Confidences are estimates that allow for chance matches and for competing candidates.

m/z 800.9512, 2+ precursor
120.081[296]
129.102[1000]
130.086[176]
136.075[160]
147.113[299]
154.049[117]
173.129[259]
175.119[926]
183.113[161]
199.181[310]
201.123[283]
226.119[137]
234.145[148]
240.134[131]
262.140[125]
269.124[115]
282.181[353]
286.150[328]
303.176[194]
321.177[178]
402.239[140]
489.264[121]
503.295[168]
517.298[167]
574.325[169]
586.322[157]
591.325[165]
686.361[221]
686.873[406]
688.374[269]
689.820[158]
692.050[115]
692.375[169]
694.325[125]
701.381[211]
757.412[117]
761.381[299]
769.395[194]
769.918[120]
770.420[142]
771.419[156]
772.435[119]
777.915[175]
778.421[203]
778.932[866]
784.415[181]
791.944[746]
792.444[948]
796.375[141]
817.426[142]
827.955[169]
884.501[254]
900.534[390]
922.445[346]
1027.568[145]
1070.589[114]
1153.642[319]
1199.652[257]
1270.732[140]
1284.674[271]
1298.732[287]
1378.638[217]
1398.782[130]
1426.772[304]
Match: VTVMNRVLNATVQR 99%
Precursor mass error: -0.0 ppm
Protein: HECT domain E3 ubiquitin protein ligase 4 (Hectd4, E9Q2E4)
Protein positions: 3987-4000
Protein's organism: Mus musculus
Order not fixed by the main ion series: V1-T2, V3-R6, V7-L8
Assignments:
- 173.129: a2
- 175.119: y1
- 183.113: b2-H2O
- 201.123: b2
- 282.181: b3-H2O
- 286.150: y2-NH3
- 303.176: y2
- 402.239: y3
- 503.295: y4
- 574.325: y5
- 591.325: b11-H2O++
- 688.374: y6
- 692.375: y12-NH3++
- 701.381: b6
- 791.944: p-H2O++
- 792.444: p-NH3++
- 900.534: y8
- 1027.568: b9
- 1153.642: y10-NH3
- 1199.652: b11
- 1270.732: a12
- 1284.674: y11-NH3
- 1298.732: b12
- 1398.782: a13
- 1426.772: b13

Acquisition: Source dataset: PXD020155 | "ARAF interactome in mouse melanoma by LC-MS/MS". The sample comes from Mus musculus. Conditions of this sample: strain: NRAS-mutated mouse melanoma cells; material: cultured melanoma cells; medium: HAM F-12 with 10% fetal bovine serum; extract: anti-ARAF immunoprecipitation, on-bead tryptic digest. Protease used: trypsin. The instrument in this experiment was Q Exactive HF-X; ions were fragmented by HCD.